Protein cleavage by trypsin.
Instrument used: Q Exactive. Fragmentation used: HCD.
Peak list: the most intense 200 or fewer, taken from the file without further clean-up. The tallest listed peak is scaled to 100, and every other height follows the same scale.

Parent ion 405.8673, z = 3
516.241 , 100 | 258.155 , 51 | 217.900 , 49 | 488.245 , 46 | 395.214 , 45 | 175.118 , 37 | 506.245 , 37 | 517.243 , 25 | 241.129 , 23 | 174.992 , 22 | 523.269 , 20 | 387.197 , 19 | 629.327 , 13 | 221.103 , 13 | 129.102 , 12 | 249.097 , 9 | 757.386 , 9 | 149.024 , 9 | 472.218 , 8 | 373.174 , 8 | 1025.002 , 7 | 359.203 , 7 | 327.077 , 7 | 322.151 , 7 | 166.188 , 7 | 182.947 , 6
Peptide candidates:
  TREEIQHM(ox)R | almost certain
Modifications: oxidation on M8
Formula: C48H82N18O17S
Monoisotopic mass: 1214.5826 Da
Matched intensity: 67%
Backbone bonds with an ion: 7 of 8
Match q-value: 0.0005
Observed mass: 1214.580 Da
Order taken from the database: T1-R2
Identified fragments: 175.118 y1; 322.151 y2; 258.155 b2; 387.197 b3; 516.241 b4; 629.327 b5; 757.386 b6; 395.214 y3-CH4SO; 523.269 y4-CH4SO; 241.129 b2-NH3; 359.203 a3; 488.245 a4; 517.243 b4 iso1